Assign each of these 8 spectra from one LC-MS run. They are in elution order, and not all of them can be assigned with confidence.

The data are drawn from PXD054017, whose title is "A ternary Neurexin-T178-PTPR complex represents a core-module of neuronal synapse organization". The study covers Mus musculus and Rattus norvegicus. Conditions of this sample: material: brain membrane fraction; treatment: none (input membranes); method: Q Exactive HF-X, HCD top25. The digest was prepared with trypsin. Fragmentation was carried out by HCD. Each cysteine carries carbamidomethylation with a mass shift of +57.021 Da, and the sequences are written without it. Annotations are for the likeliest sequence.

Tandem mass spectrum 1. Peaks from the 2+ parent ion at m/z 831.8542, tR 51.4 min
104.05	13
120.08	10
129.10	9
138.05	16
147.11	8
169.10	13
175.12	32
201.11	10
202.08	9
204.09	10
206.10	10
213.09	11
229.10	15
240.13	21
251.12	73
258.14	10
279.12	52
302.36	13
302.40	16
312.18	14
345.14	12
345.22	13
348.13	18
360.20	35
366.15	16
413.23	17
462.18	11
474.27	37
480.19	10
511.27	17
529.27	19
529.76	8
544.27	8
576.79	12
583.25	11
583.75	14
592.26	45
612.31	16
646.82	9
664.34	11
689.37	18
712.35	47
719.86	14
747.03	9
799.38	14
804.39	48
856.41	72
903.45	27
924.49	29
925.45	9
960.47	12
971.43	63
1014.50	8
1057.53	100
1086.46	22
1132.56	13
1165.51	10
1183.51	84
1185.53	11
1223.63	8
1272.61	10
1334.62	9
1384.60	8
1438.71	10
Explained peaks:
- y1, 175.12
- y2, 312.18
- y3, 413.23
- y4, 544.27
- y6, 712.35
- y7, 799.38
- y8, 856.41
- y9, 971.43
- y10, 1086.46
- y11, 1183.51
- y11^2, 592.26
- y13, 1384.60
- b2, 279.12
- b3, 366.15
- b4, 480.19
- y11-H2O, 1165.51
- y11-H2O^2, 583.25
- y11-NH3^2, 583.75
- b3-H2O, 348.13
- b4-H2O, 462.18
- a2, 251.12
- int PA, 169.10
- int SN, 202.08
- int PD, 213.09
- immonium M, 104.05
- immonium F, 120.08
Proposed sequence: MFSNPDN(+0.98)GSPAMTHR
Reliability: confident, 99%
Other possibilities: none

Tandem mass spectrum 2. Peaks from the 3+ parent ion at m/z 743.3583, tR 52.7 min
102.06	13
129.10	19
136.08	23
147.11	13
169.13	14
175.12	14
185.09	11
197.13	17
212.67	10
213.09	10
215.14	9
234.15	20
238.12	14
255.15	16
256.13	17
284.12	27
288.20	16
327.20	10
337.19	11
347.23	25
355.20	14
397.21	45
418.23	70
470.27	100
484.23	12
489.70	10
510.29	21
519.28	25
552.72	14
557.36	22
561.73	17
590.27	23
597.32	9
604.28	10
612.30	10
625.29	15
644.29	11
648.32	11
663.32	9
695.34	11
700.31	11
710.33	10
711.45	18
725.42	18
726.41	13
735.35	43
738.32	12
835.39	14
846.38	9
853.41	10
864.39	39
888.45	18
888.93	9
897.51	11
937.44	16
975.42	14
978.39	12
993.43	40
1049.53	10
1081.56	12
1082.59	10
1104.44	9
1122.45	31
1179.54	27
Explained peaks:
- y1, 175.12
- y4, 470.27
- y6, 738.32
- y8^2, 484.23
- y10, 1179.54
- y10^2, 590.27
- y17^2, 937.44
- y20^3, 710.33
- b2, 197.13
- b4, 355.20
- b9, 853.41
- b11, 1049.53
- y10-H3PO4, 1081.56
- y17-H3PO4^2, 888.45
- b4-H2O, 337.19
- b9-H2O, 835.39
- a2, 169.13
- a4, 327.20
- int PSA-H2O, 238.12
- int PSA, 256.13
- int TPPT, 397.21
- immonium E, 102.06
- y17-H3PO4^2 M+1, 888.93
Proposed sequence: VPSAPGQESPVPDTKS(+79.97)TPPTR
Reliability: possible, 50%
Other possibilities: VPSAPGQESPVPDTKST(+79.97)PPTR (unlikely, 35%)

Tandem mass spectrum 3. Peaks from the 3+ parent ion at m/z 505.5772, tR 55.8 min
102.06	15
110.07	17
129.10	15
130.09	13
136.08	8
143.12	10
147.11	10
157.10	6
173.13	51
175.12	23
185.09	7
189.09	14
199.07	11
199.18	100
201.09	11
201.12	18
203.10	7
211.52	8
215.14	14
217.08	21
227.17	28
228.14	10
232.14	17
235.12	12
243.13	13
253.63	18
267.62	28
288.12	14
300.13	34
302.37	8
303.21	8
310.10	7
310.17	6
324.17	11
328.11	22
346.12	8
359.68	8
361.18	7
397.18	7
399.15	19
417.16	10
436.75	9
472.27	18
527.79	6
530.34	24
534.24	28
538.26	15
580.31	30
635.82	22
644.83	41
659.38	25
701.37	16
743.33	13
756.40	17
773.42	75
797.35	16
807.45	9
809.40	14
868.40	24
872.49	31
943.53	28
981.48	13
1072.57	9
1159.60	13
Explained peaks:
- y1, 175.12
- y4, 538.26
- y6, 797.35
- y7, 868.40
- y8, 981.48
- b2, 300.13
- b3, 397.18
- b4, 534.24
- b4^2, 267.62
- b5^2, 324.17
- b6^2, 359.68
- immonium E, 102.06
- immonium H, 110.07
- immonium Y, 136.08
Proposed sequence: (+27.99)-RDPHLACVAYER
Reliability: likely, 80%
Other possibilities: none

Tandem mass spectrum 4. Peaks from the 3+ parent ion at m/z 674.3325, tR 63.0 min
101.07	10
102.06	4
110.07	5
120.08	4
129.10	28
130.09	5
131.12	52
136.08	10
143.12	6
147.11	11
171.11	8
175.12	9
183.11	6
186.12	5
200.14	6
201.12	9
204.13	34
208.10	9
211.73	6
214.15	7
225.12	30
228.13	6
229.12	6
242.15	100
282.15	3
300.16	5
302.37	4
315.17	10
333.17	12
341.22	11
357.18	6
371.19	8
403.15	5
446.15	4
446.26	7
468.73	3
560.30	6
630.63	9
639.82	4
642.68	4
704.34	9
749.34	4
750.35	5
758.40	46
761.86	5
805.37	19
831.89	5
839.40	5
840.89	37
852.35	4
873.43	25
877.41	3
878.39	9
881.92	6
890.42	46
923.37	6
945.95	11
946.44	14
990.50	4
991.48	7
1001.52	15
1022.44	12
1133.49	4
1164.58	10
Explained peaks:
- y1, 147.11
- y2, 204.13
- y3, 333.17
- y4, 446.26
- y5, 560.30
- y7, 758.40
- y8, 873.43
- y9, 1001.52
- y10, 1164.58
- y11^2, 639.82
- y12^2, 704.34
- y13^2, 761.86
- y14^2, 805.37
- y15^2, 840.89
- y16^2, 890.42
- b2, 242.15
- b3, 341.22
- y1-H2O, 129.10
- y1-NH3, 130.09
- y2-H2O, 186.12
- y3-H2O, 315.17
- y7-NH3^2, 371.19
- b2-NH3, 225.12
- a2, 214.15
- int VA-CO, 143.12
- int VA, 171.11
- int QV-CO, 200.14
- int QV, 228.13
- int LQ(+0.98)G, 300.16
- int NLQ(+0.98), 357.18
- int ASDE, 403.15
- int SDEN, 446.15
- immonium Q, 101.07
- immonium E, 102.06
- immonium Y, 136.08
Proposed sequence: LQVASDENYKDPTNLQ(+0.98)GK
Reliability: confident, 99%
Other possibilities: none

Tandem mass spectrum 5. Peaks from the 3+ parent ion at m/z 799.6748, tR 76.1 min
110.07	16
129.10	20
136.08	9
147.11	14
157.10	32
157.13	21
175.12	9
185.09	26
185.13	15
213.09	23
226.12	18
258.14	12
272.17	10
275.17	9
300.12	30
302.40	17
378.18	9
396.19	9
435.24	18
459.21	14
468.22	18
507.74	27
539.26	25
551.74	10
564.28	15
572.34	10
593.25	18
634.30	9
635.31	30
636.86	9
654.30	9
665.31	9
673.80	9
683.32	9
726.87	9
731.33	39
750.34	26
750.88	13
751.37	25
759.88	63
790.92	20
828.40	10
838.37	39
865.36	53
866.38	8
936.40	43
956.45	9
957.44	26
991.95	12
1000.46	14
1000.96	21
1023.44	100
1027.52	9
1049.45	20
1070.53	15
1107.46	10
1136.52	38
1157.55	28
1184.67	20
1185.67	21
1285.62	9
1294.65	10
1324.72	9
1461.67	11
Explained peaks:
- y1, 175.12
- y2, 272.17
- y3, 435.24
- y4, 564.28
- y5, 635.31
- y6, 750.34
- y7, 865.36
- y8, 936.40
- y9, 1023.44
- y10, 1136.52
- y13, 1461.67
- y18^2, 1049.45
- b2, 185.09
- b3, 300.12
- y12-H2O^2, 673.80
- y18-H3PO4^2, 1000.46
- b8-H3PO4, 838.37
- b9-H3PO4^2, 468.22
- a2, 157.10
- int PD, 213.09
- immonium Y, 136.08
- y7 M+1, 866.38
- y18-H3PO4^2 M+1, 1000.96
Proposed sequence: SPDPERSS(+79.97)PPMLSADDAEYPR
Reliability: likely, 75%
Other possibilities: SPDPERS(+79.97)SPPMLSADDAEYPR (unlikely, 20%)

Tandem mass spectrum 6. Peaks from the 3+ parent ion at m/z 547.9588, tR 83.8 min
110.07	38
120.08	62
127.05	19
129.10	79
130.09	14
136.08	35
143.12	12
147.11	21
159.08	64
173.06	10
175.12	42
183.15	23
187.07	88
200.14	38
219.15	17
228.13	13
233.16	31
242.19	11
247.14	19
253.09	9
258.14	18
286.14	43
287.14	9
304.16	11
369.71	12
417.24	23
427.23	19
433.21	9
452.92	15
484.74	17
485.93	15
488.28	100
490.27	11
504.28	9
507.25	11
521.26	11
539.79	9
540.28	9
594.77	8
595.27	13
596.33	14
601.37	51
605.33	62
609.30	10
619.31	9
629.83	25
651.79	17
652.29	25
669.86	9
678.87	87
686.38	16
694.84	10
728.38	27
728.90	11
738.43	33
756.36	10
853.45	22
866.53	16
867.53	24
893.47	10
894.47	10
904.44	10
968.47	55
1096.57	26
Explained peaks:
- y1, 175.12
- y2, 304.16
- y3, 417.24
- y4, 488.28
- y5, 601.37
- y6, 738.43
- y6^2, 369.71
- y7, 853.45
- y7^2, 427.23
- y8, 968.47
- y8^2, 484.74
- y9, 1096.57
- y10^2, 605.33
- y11^2, 678.87
- y11^3, 452.92
- y12^3, 485.93
- b2, 187.07
- b3, 286.14
- b4, 433.21
- b8, 904.44
- b12^2, 669.86
- y9-H2O^2, 539.79
- y9-NH3^2, 540.28
- y10-H2O^2, 596.33
- a2, 159.08
- a3, 258.14
- int VF-CO, 219.15
- int LK, 242.19
- int VF, 247.14
- int N(+0.98)H, 253.09
- int FLKD, 504.28
- immonium H, 110.07
- immonium F, 120.08
- b3 M+1, 287.14
Proposed sequence: DAVFLKDN(+0.98)HLAIER
Reliability: confident, 99%
Other possibilities: none

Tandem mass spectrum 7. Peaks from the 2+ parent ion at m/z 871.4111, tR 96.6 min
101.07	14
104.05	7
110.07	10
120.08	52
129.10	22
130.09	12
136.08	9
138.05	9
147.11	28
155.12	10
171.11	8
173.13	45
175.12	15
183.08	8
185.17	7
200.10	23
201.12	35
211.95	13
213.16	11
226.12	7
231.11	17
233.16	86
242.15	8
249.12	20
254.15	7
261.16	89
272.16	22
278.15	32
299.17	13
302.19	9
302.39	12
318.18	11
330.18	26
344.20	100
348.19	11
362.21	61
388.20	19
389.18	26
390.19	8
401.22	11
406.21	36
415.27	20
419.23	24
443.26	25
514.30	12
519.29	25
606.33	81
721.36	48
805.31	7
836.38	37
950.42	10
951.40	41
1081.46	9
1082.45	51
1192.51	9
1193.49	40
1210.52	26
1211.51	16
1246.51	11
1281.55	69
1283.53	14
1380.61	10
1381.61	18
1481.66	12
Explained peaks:
- y1, 147.11
- y2, 278.15
- y3, 406.21
- y4, 519.29
- y5, 606.33
- y6, 721.36
- y7, 836.38
- y8, 951.40
- y9, 1082.45
- y11, 1281.55
- y12, 1380.61
- y13, 1481.66
- b2, 261.16
- b3, 362.21
- y1-H2O, 129.10
- y1-NH3, 130.09
- y3-H2O, 388.20
- y3-NH3, 389.18
- y10-H2O, 1192.51
- y10-NH3, 1193.49
- b3-H2O, 344.20
- b4-H2O, 443.26
- b5-H2O, 514.30
- a2, 233.16
- int VA, 171.11
- int TV-CO, 173.13
- int AQ, 200.10
- int TV, 201.12
- int FT-H2O, 231.11
- int IQ, 242.15
- int FT, 249.12
- int TVA-H2O, 254.15
- int TVA, 272.16
- int VAQ, 299.17
- int FTV-H2O, 330.18
- int FTV, 348.19
- int FTVA, 419.23
- immonium Q, 101.07
- immonium M, 104.05
- immonium F, 120.08
- y3-NH3 M+1, 390.19
Proposed sequence: IFTVAQMDDN(+0.98)SIQMK
Reliability: confident, 99%
Other possibilities: none

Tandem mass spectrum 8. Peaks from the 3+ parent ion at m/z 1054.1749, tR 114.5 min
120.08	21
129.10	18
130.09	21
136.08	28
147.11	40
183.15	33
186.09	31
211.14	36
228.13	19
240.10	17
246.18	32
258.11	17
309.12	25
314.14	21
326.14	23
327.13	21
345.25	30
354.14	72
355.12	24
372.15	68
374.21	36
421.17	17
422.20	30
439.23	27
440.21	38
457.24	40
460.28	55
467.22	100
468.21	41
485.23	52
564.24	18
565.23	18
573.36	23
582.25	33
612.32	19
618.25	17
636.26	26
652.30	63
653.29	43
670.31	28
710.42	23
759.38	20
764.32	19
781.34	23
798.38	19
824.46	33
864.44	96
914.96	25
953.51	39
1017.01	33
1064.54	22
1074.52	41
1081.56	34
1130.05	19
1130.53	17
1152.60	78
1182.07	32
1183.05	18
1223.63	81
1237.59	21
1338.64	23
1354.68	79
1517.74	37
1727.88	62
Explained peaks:
- y1, 147.11
- y2, 246.18
- y3, 345.25
- y4, 460.28
- y5, 573.36
- y6, 710.42
- y7, 824.46
- y8, 953.51
- y9, 1081.56
- y10, 1152.60
- y11, 1223.63
- y11^2, 612.32
- y12, 1354.68
- y13, 1517.74
- y13^2, 759.38
- y15, 1727.88
- y15^2, 864.44
- y16^2, 914.96
- y18^2, 1017.01
- y19^2, 1074.52
- y21^2, 1182.07
- y24^2, 1338.64
- b3, 258.11
- b4, 372.15
- b5, 485.23
- b7, 670.31
- b8, 798.38
- y1-H2O, 129.10
- y1-NH3, 130.09
- y9-NH3, 1064.54
- y20-NH3^2, 1130.05
- y22-NH3^2, 1237.59
- b3-H2O, 240.10
- b4-H2O, 354.14
- b4-NH3, 355.12
- b5-H2O, 467.22
- b5-NH3, 468.21
- b6-NH3, 582.25
- b7-H2O, 652.30
- b7-NH3, 653.29
- b8-NH3, 781.34
- a5, 457.24
- int PL-CO, 183.15
- int AN, 186.09
- int PL, 211.14
- int NI, 228.13
- int NAQ, 314.14
- int PLY, 374.21
- int N(+0.98)GFT, 421.17
- immonium F, 120.08
- immonium Y, 136.08
Proposed sequence: EGANINAQSQN(+0.98)GFTPLYMAAQENHIDVVK
Reliability: confident, 98%
Other possibilities: none